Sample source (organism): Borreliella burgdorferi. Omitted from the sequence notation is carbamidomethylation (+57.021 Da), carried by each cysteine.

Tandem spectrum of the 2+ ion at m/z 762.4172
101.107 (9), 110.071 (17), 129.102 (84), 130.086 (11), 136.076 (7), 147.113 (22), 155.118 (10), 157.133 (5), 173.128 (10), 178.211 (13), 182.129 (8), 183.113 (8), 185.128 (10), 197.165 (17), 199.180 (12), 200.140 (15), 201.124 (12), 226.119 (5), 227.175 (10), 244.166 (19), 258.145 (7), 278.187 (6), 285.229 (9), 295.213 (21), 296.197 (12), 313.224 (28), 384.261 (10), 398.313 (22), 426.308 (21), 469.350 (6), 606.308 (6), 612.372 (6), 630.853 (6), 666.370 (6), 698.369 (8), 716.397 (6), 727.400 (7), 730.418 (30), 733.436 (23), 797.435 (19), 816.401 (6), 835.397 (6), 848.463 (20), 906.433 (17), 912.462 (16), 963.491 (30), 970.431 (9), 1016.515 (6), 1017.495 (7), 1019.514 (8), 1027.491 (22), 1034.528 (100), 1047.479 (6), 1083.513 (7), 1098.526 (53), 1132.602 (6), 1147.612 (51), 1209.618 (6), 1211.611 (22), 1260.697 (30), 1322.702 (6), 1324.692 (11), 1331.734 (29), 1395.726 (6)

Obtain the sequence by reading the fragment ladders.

Precursor (2+) at m/z 762.4172: neutral mass 1522.820 Da.

The y series goes from the C-terminus, and its starting value is water plus a proton (19.018):
y1 147.113: +128.095 = K
y? 797.435: +650.322 = a stretch of undetermined residues
y? 912.462: +115.027 = D
y? 1027.491: +115.029 = D
y? 1098.526: +71.035 = A
y? 1211.611: +113.085 = L/I
y? 1324.692: +113.081 = L/I
y? 1395.726: +71.034 = A
Step from the final y ion to the whole peptide (MH+): 128.10 = K

b series read N-terminus first; origin at a proton (1.007):
b2 200.140: +199.133 = a gap, perhaps A + K
b3 313.224: +113.084 = L/I
b4 426.308: +113.084 = L/I
b? 612.372: +186.064 = a gap, perhaps W, or A + D, or E + G
b? 727.400: +115.028 = D

Together the steps give KALLADD<gap 650.322>K, with each open stretch written as its mass. L is written for L/I.

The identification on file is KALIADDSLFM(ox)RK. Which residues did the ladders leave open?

- SLFM(ox)R: calculated 650.321, observed 650.322
Its calculated mass is 1522.818 Da, and the precursor gives 1522.820.

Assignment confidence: very high
Peaks accounted for: 147.113 (y1+) | 797.435 (y6+) | 912.462 (y7+) | 1027.491 (y8+) | 1098.526 (y9+) | 1211.611 (y10+) | 606.308 (y10++) | 1324.692 (y11+) | 1395.726 (y12+) | 698.369 (y12++) | 200.140 (b2+) | 313.224 (b3+) | 426.308 (b4+) | 612.372 (b6+) | 727.400 (b7+) | 129.102 (y1-H2O+) | 130.086 (y1-NH3+) | 733.436 (y6-CH4SO+) | 848.463 (y7-CH4SO+) | 963.491 (y8-CH4SO+) | 1034.528 (y9-CH4SO+) | 1147.612 (y10-CH4SO+) | 1260.697 (y11-CH4SO+) | 1331.734 (y12-CH4SO+) | 666.370 (y12-CH4SO++) | 182.129 (b2-H2O+) | 183.113 (b2-NH3+) | 295.213 (b3-H2O+) | 296.197 (b3-NH3+) | 101.107 (a1+) | 285.229 (a3+) | 398.313 (a4+) | 730.418 (precursor-CH4SO++)